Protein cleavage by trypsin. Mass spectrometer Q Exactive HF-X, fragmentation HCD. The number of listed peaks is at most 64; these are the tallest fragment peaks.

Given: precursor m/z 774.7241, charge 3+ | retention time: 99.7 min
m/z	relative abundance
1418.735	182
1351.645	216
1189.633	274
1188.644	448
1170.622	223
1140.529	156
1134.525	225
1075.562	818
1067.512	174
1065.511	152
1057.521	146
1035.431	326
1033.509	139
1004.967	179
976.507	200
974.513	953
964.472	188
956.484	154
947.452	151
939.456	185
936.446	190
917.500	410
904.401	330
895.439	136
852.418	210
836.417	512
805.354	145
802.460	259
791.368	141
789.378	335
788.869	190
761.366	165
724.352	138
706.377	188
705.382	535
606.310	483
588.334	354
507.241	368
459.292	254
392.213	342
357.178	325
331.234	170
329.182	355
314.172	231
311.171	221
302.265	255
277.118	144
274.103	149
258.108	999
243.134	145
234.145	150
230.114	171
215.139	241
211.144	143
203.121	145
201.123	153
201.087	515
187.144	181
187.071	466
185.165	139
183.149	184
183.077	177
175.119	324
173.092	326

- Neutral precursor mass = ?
  Subtract 1.00728 from the m/z and multiply the result by 3: 2321.150 Da.

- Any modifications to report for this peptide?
  No, none.

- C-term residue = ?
  That is lysine (K).

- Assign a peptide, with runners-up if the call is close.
  1. ADAVFEDGVMVLTGDTIEQAIK, probability 0.99

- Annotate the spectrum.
  * 187.071 = b(2)
* 230.114 = a(3)
* 258.108 = b(3)
* 274.103 = internal TGD
* 329.182 = a(4)
* 331.234 = y(3)
* 357.178 = b(4)
* 459.292 = y(4)
* 588.334 = y(5)
* 802.460 = y(7)
* 904.401 = b(9)
* 917.500 = y(8)
* 974.513 = y(9)
* 1035.431 = b(10)
* 1075.562 = y(10)
* 1134.525 = b(11)
* 1170.622 = y(11)-H2O
* 1188.644 = y(11)
* 1418.735 = y(13)